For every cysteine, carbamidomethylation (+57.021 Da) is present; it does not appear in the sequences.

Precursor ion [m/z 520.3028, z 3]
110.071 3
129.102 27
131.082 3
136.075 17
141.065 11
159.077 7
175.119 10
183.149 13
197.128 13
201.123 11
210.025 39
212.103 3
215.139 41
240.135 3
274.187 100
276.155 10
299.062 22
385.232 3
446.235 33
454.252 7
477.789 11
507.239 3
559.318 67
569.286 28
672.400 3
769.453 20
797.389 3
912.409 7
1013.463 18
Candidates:
* EIQKKYPIIGDVR (almost certain, 99%)
Modified residues: none | Calculated mass: 1557.8879 Da | Matched intensity: 55% | Backbone bonds with an ion: 6 of 12 | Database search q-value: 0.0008 | Organism: Pseudomonas putida | Observed mass: 1557.887 Da
Fragment assignments:
136.075: immonium Y
175.119: y_1
215.139: a_2
274.187: y_2
385.232: y_7^2+
446.235: y_4
559.318: y_5
672.400: y_6
769.453: y_7

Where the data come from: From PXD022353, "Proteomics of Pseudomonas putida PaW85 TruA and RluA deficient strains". Organism: Pseudomonas putida KT2440. The proteins had been digested by trypsin. Measurements were performed with LTQ Orbitrap XL as the instrument.